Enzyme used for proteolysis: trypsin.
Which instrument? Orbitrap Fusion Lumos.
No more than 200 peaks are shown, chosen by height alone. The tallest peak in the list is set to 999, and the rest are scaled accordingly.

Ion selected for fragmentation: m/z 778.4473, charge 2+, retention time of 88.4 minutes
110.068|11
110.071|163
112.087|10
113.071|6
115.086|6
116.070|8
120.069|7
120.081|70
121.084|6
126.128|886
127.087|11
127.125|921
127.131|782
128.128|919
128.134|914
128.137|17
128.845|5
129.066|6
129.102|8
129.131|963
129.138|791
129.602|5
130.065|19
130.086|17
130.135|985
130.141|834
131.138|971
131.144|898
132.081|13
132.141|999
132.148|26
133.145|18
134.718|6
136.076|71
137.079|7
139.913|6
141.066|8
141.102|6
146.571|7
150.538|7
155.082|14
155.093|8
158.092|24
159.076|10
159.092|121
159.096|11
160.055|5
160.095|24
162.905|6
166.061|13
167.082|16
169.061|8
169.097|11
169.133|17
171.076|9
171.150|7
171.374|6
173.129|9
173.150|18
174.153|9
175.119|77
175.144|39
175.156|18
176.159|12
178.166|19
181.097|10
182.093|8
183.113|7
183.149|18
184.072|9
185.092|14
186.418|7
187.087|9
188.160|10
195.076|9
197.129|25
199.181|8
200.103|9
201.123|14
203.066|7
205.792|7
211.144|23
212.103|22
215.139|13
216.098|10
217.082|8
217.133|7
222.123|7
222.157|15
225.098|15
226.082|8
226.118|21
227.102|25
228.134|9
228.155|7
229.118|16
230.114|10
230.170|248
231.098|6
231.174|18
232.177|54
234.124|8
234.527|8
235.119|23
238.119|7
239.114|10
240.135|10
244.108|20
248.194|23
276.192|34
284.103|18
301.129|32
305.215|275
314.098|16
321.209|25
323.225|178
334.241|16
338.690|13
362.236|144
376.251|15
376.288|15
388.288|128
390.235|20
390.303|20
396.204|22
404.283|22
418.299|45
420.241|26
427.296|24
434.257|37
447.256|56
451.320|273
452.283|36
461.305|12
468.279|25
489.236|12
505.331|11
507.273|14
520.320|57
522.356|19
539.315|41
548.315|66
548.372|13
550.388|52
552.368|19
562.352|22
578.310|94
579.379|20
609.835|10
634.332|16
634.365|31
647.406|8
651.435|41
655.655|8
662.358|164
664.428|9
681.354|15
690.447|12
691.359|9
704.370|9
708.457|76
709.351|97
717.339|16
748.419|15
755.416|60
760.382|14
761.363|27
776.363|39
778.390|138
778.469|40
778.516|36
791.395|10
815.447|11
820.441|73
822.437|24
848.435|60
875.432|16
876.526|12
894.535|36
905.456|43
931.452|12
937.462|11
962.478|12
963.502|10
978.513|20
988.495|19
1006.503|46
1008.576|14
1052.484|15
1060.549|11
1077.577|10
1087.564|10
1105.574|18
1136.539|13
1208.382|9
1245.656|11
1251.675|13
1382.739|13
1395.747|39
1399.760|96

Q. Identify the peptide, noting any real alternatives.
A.
* (tmtpro)-GWNWGTVK(tmtpro)	99%

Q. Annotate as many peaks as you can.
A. 451.320 = y1, 550.388 = y2, 651.435 = y3, 708.457 = y4, 894.535 = y5, 1008.576 = y6, 362.236 = b1, 548.315 = b2, 662.358 = b3, 848.435 = b4, 905.456 = b5, 1006.503 = b6, 1105.574 = b7, 690.447 = y4-H2O, 876.526 = y5-H2O, 988.495 = b6-H2O, 1087.564 = b7-H2O, 334.241 = a1, 520.320 = a2, 634.365 = a3, 820.441 = a4, 978.513 = a6, 1077.577 = a7, 159.092 = imm(W), 305.215 = intact tag, 126.128 = tag reporter, 127.125 = tag reporter, 127.131 = tag reporter, 128.128 = tag reporter, 128.134 = tag reporter, 128.137 = tag reporter, 129.131 = tag reporter, 129.138 = tag reporter, 130.135 = tag reporter, 130.141 = tag reporter, 131.138 = tag reporter, 131.144 = tag reporter, 132.141 = tag reporter, 132.148 = tag reporter, 133.145 = tag reporter, 160.095 = imm(W) M+1